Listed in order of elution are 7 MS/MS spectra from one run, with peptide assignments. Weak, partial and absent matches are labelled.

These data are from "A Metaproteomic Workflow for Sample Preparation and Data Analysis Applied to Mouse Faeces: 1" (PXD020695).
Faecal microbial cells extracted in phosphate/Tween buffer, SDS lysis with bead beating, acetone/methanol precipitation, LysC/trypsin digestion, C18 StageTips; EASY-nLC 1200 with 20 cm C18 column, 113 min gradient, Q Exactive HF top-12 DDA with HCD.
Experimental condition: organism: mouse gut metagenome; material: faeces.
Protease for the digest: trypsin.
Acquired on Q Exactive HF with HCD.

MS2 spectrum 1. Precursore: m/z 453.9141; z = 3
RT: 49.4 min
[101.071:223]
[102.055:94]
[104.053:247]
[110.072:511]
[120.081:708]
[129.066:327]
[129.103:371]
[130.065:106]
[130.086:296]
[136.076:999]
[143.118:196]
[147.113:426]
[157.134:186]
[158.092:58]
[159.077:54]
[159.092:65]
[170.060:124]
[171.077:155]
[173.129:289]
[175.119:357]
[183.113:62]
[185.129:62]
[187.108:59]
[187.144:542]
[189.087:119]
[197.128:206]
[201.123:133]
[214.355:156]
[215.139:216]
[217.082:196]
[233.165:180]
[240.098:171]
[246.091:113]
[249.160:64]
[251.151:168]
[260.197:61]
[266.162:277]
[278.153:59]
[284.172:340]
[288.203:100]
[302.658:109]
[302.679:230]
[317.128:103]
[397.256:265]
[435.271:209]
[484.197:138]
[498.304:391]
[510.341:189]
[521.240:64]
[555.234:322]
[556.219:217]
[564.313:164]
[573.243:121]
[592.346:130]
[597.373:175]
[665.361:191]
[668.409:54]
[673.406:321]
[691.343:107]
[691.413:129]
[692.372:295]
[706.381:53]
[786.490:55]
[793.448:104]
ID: QQMNALYIIHK at M+1 0.99
Fragment assignments:
[101.071:223] [a1]
[102.055:94] [none]
[104.053:247] [imm. M]
[110.072:511] [imm. H]
[120.081:708] [none]
[129.066:327] [none]
[129.103:371] [y1-H2O]
[130.065:106] [none]
[130.086:296] [y1-NH3]
[136.076:999] [imm. Y]
[143.118:196] [none]
[147.113:426] [y1]
[157.134:186] [none]
[158.092:58] [none]
[159.077:54] [none]
[159.092:65] [none]
[170.060:124] [none]
[171.077:155] [none]
[173.129:289] [none]
[175.119:357] [none]
[183.113:62] [none]
[185.129:62] [none]
[187.108:59] [none]
[187.144:542] [none]
[189.087:119] [none]
[197.128:206] [none]
[201.123:133] [none]
[214.355:156] [none]
[215.139:216] [none]
[217.082:196] [none]
[233.165:180] [none]
[240.098:171] [b2-NH3]
[246.091:113] [none]
[249.160:64] [none]
[251.151:168] [none]
[260.197:61] [none]
[266.162:277] [y2-H2O]
[278.153:59] [none]
[284.172:340] [y2]
[288.203:100] [none]
[302.658:109] [none]
[302.679:230] [none]
[317.128:103] [internal-MNA]
[397.256:265] [y3]
[435.271:209] [none]
[484.197:138] [b4-H2O]
[498.304:391] [none]
[510.341:189] [y4]
[521.240:64] [none]
[555.234:322] [b5-H2O]
[556.219:217] [b5-NH3]
[564.313:164] [none]
[573.243:121] [b5]
[592.346:130] [none]
[597.373:175] [none]
[665.361:191] [none]
[668.409:54] [none]
[673.406:321] [y5]
[691.343:107] [none]
[691.413:129] [none]
[692.372:295] [none]
[706.381:53] [none]
[786.490:55] [y6]
[793.448:104] [none]

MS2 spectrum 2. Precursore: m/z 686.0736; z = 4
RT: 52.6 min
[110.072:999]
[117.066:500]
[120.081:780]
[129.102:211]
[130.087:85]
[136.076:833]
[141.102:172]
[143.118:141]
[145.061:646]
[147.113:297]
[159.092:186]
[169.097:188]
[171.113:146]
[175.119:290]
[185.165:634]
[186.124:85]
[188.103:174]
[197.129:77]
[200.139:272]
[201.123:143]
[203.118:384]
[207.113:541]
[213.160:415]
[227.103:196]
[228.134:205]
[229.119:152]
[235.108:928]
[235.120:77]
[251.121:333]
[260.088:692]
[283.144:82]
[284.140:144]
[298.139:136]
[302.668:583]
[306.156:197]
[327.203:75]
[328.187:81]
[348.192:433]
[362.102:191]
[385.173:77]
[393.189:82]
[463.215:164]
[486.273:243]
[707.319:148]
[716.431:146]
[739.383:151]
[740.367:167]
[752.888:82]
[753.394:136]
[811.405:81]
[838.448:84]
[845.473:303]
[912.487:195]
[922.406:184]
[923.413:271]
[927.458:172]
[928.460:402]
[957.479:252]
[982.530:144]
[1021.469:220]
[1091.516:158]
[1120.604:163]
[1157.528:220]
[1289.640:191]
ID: SGDFDPAHPENNAVSGYHEEVIVTR at M+1 0.90
Fragment assignments:
[110.072:999] [imm. H]
[117.066:500] [a2]
[120.081:780] [imm. F]
[129.102:211] [none]
[130.087:85] [none]
[136.076:833] [imm. Y]
[141.102:172] [none]
[143.118:141] [none]
[145.061:646] [b2]
[147.113:297] [none]
[159.092:186] [none]
[169.097:188] [none]
[171.113:146] [none]
[175.119:290] [y1]
[185.165:634] [none]
[186.124:85] [none]
[188.103:174] [none]
[197.129:77] [none]
[200.139:272] [none]
[201.123:143] [none]
[203.118:384] [none]
[207.113:541] [none]
[213.160:415] [none]
[227.103:196] [none]
[228.134:205] [none]
[229.119:152] [none]
[235.108:928] [none]
[235.120:77] [none]
[251.121:333] [none]
[260.088:692] [b3]
[283.144:82] [none]
[284.140:144] [none]
[298.139:136] [none]
[302.668:583] [none]
[306.156:197] [internal-PAH]
[327.203:75] [none]
[328.187:81] [none]
[348.192:433] [none]
[362.102:191] [none]
[385.173:77] [none]
[393.189:82] [none]
[463.215:164] [none]
[486.273:243] [none]
[707.319:148] [none]
[716.431:146] [y6]
[739.383:151] [none]
[740.367:167] [y20+++]
[752.888:82] [none]
[753.394:136] [none]
[811.405:81] [none]
[838.448:84] [none]
[845.473:303] [y7]
[912.487:195] [none]
[922.406:184] [none]
[923.413:271] [none]
[927.458:172] [none]
[928.460:402] [none]
[957.479:252] [y17++]
[982.530:144] [y8]
[1021.469:220] [none]
[1091.516:158] [none]
[1120.604:163] [none]
[1157.528:220] [none]
[1289.640:191] [y11]

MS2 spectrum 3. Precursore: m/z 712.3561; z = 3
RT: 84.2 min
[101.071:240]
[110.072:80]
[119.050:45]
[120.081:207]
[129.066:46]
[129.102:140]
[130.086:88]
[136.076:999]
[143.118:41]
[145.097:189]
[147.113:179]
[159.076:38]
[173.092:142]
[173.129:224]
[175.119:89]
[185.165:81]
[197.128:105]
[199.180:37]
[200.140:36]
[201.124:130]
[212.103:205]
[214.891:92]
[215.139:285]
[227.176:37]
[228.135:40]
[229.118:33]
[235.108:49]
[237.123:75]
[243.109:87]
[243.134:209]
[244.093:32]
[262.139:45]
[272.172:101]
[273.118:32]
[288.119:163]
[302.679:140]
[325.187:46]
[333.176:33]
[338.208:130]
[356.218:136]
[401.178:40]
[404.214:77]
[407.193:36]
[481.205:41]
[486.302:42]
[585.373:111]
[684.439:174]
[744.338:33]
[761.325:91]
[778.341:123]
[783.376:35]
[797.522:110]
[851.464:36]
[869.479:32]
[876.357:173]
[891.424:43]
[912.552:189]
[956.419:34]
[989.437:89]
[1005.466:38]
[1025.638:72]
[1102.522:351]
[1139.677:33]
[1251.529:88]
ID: EILLGTNQYPNINEMAADK at M+1 0.99
Fragment assignments:
[101.071:240] [imm. Q]
[110.072:80] [none]
[119.050:45] [none]
[120.081:207] [none]
[129.066:46] [none]
[129.102:140] [y1-H2O]
[130.086:88] [y1-NH3]
[136.076:999] [imm. Y]
[143.118:41] [none]
[145.097:189] [none]
[147.113:179] [y1]
[159.076:38] [internal-GT]
[173.092:142] [none]
[173.129:224] [none]
[175.119:89] [none]
[185.165:81] [none]
[197.128:105] [none]
[199.180:37] [internal-IL-CO]
[200.140:36] [internal-NI-CO]
[201.124:130] [none]
[212.103:205] [internal-PN]
[214.891:92] [none]
[215.139:285] [a2]
[227.176:37] [internal-IL]
[228.135:40] [internal-NI]
[229.118:33] [none]
[235.108:49] [none]
[237.123:75] [none]
[243.109:87] [internal-NQ]
[243.134:209] [b2]
[244.093:32] [internal-NE]
[262.139:45] [y2]
[272.172:101] [none]
[273.118:32] [internal-GTN]
[288.119:163] [none]
[302.679:140] [none]
[325.187:46] [internal-PNI]
[333.176:33] [y3]
[338.208:130] [b3-H2O]
[356.218:136] [b3]
[401.178:40] [internal-GTNQ]
[404.214:77] [y4]
[407.193:36] [none]
[481.205:41] [none]
[486.302:42] [none]
[585.373:111] [none]
[684.439:174] [none]
[744.338:33] [none]
[761.325:91] [none]
[778.341:123] [y7]
[783.376:35] [none]
[797.522:110] [none]
[851.464:36] [b8-H2O]
[869.479:32] [b8]
[876.357:173] [none]
[891.424:43] [y8]
[912.552:189] [none]
[956.419:34] [none]
[989.437:89] [none]
[1005.466:38] [y9]
[1025.638:72] [none]
[1102.522:351] [y10]
[1139.677:33] [none]
[1251.529:88] [none]

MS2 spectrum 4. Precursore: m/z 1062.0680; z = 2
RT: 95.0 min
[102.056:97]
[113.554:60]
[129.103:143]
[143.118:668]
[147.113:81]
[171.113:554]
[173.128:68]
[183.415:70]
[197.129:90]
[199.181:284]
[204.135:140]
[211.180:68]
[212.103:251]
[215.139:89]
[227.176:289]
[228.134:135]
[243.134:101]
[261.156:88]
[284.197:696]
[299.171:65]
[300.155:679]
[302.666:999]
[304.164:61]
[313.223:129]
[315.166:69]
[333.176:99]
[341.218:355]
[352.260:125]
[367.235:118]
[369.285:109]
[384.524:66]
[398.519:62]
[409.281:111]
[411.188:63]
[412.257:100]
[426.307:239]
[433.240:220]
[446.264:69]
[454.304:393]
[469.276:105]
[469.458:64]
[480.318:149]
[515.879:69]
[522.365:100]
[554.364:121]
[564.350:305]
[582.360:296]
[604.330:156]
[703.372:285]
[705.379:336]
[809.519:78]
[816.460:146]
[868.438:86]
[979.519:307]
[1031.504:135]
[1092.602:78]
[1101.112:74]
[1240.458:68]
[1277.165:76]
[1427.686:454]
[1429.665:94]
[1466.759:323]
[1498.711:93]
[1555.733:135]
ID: ILGIGIGAPNANYYTGTIEGK at M+1 0.99
Fragment assignments:
[102.056:97] [imm. E]
[113.554:60] [none]
[129.103:143] [y1-H2O]
[143.118:668] [none]
[147.113:81] [y1]
[171.113:554] [none]
[173.128:68] [none]
[183.415:70] [none]
[197.129:90] [none]
[199.181:284] [a2]
[204.135:140] [y2]
[211.180:68] [none]
[212.103:251] [none]
[215.139:89] [none]
[227.176:289] [b2]
[228.134:135] [internal-GIG]
[243.134:101] [none]
[261.156:88] [none]
[284.197:696] [b3]
[299.171:65] [internal-GIGA]
[300.155:679] [internal-IEG]
[302.666:999] [none]
[304.164:61] [none]
[313.223:129] [none]
[315.166:69] [y3-H2O]
[333.176:99] [y3]
[341.218:355] [internal-LGIG]
[352.260:125] [none]
[367.235:118] [none]
[369.285:109] [none]
[384.524:66] [none]
[398.519:62] [none]
[409.281:111] [none]
[411.188:63] [none]
[412.257:100] [none]
[426.307:239] [a5]
[433.240:220] [none]
[446.264:69] [y4]
[454.304:393] [b5]
[469.276:105] [none]
[469.458:64] [none]
[480.318:149] [none]
[515.879:69] [none]
[522.365:100] [none]
[554.364:121] [none]
[564.350:305] [none]
[582.360:296] [none]
[604.330:156] [y6]
[703.372:285] [none]
[705.379:336] [y7]
[809.519:78] [none]
[816.460:146] [none]
[868.438:86] [y8]
[979.519:307] [none]
[1031.504:135] [y9]
[1092.602:78] [none]
[1101.112:74] [none]
[1240.458:68] [none]
[1277.165:76] [none]
[1427.686:454] [y13]
[1429.665:94] [none]
[1466.759:323] [none]
[1498.711:93] [y14]
[1555.733:135] [y15]

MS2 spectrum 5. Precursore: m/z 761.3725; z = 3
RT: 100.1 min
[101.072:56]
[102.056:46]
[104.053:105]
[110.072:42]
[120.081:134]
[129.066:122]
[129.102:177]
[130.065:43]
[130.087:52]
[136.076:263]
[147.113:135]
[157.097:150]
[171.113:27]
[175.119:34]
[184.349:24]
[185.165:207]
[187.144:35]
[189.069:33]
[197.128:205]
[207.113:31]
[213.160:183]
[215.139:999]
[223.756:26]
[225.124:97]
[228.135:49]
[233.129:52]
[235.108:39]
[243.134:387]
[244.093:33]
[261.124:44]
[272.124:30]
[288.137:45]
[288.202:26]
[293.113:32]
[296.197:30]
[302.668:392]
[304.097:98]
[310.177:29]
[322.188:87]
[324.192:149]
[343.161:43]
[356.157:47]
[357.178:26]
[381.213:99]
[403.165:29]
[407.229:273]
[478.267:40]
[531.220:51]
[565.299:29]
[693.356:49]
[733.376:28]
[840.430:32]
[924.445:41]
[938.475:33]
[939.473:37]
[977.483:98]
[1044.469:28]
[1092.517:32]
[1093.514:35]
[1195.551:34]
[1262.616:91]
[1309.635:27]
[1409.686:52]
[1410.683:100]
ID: EIVGADGMVFGLDHFGASAPYK at M+1 0.99
Fragment assignments:
[101.072:56] [internal-GA-CO]
[102.056:46] [a1]
[104.053:105] [imm. M]
[110.072:42] [imm. H]
[120.081:134] [imm. F]
[129.066:122] [internal-GA]
[129.102:177] [y1-H2O]
[130.065:43] [none]
[130.087:52] [y1-NH3]
[136.076:263] [imm. Y]
[147.113:135] [y1]
[157.097:150] [internal-VG]
[171.113:27] [internal-GL]
[175.119:34] [none]
[184.349:24] [none]
[185.165:207] [internal-IV-CO]
[187.144:35] [none]
[189.069:33] [internal-GM]
[197.128:205] [none]
[207.113:31] [none]
[213.160:183] [internal-IV]
[215.139:999] [a2]
[223.756:26] [none]
[225.124:97] [b2-H2O]
[228.135:49] [internal-VGA]
[233.129:52] [internal-PY-CO]
[235.108:39] [none]
[243.134:387] [b2]
[244.093:33] [internal-GAD]
[261.124:44] [internal-PY]
[272.124:30] [none]
[288.137:45] [internal-GMV]
[288.202:26] [none]
[293.113:32] [none]
[296.197:30] [none]
[302.668:392] [none]
[304.097:98] [internal-DGM]
[310.177:29] [y2]
[322.188:87] [none]
[324.192:149] [b3-H2O]
[343.161:43] [internal-VGAD]
[356.157:47] [none]
[357.178:26] [none]
[381.213:99] [b4-H2O]
[403.165:29] [internal-DGMV]
[407.229:273] [y3]
[478.267:40] [y4]
[531.220:51] [none]
[565.299:29] [y5]
[693.356:49] [y7]
[733.376:28] [none]
[840.430:32] [y8]
[924.445:41] [none]
[938.475:33] [none]
[939.473:37] [none]
[977.483:98] [y9]
[1044.469:28] [none]
[1092.517:32] [y10]
[1093.514:35] [y10 isotope]
[1195.551:34] [none]
[1262.616:91] [y12]
[1309.635:27] [none]
[1409.686:52] [y13]
[1410.683:100] [y13 isotope]

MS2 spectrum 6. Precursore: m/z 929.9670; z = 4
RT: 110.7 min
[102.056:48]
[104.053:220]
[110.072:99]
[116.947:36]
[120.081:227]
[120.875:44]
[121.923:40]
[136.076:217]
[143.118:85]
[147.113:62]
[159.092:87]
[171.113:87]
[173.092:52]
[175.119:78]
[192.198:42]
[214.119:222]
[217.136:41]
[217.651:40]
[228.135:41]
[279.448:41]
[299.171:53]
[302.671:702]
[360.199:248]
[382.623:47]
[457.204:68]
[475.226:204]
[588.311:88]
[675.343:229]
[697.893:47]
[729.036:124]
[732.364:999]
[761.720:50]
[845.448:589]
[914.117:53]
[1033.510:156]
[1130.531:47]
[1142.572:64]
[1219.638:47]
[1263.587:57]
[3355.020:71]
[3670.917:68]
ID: VNIEVNHATLAGHTFEHELAVAVDNGMLGSIDANR at M+2 0.60 or VNIEVNHATLAGHTFEHELAVAVDN(deam)GMLGSIDANR at M+1 0.15 or VNIEVN(deam)HATLAGHTFEHELAVAVDNGMLGSIDANR at M+1 0.15
Fragment assignments, assuming the first:
[102.056:48] [imm. E]
[104.053:220] [imm. M]
[110.072:99] [imm. H]
[116.947:36] [none]
[120.081:227] [imm. F]
[120.875:44] [none]
[121.923:40] [none]
[136.076:217] [none]
[143.118:85] [internal-AV-CO]
[147.113:62] [none]
[159.092:87] [none]
[171.113:87] [internal-AV]
[173.092:52] [internal-AT]
[175.119:78] [y1]
[192.198:42] [none]
[214.119:222] [b2]
[217.136:41] [none]
[217.651:40] [none]
[228.135:41] [internal-NI]
[279.448:41] [none]
[299.171:53] [none]
[302.671:702] [none]
[360.199:248] [y3]
[382.623:47] [none]
[457.204:68] [none]
[475.226:204] [y4]
[588.311:88] [y5]
[675.343:229] [y6]
[697.893:47] [none]
[729.036:124] [none]
[732.364:999] [y7]
[761.720:50] [b21+++]
[845.448:589] [y8]
[914.117:53] [none]
[1033.510:156] [y10]
[1130.531:47] [y11-NH3]
[1142.572:64] [none]
[1219.638:47] [b12]
[1263.587:57] [none]
[3355.020:71] [none]
[3670.917:68] [none]

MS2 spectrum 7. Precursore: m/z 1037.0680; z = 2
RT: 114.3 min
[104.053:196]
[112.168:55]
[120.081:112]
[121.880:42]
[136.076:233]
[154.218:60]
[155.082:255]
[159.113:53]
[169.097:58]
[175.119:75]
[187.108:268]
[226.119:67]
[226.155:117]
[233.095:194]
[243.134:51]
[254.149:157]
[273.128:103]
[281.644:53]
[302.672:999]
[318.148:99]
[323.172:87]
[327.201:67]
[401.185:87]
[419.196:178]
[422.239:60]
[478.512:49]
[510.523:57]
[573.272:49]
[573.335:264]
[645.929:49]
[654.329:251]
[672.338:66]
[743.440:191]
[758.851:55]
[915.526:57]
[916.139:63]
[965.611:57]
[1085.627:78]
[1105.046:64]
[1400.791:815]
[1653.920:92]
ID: SVMTPGVPAFGLTAGLPSTLR at M+1 0.99
Fragment assignments:
[104.053:196] [imm. M]
[112.168:55] [none]
[120.081:112] [imm. F]
[121.880:42] [none]
[136.076:233] [none]
[154.218:60] [none]
[155.082:255] [internal-PG]
[159.113:53] [a2]
[169.097:58] [b2-H2O]
[175.119:75] [y1]
[187.108:268] [b2]
[226.119:67] [none]
[226.155:117] [none]
[233.095:194] [internal-MT]
[243.134:51] [none]
[254.149:157] [internal-PGV]
[273.128:103] [none]
[281.644:53] [none]
[302.672:999] [none]
[318.148:99] [b3]
[323.172:87] [none]
[327.201:67] [none]
[401.185:87] [b4-H2O]
[419.196:178] [b4]
[422.239:60] [internal-PGVPA]
[478.512:49] [none]
[510.523:57] [none]
[573.272:49] [b6]
[573.335:264] [y5]
[645.929:49] [none]
[654.329:251] [b7-H2O]
[672.338:66] [b7]
[743.440:191] [y7]
[758.851:55] [none]
[915.526:57] [y9]
[916.139:63] [none]
[965.611:57] [none]
[1085.627:78] [y11]
[1105.046:64] [none]
[1400.791:815] [y14]
[1653.920:92] [y17]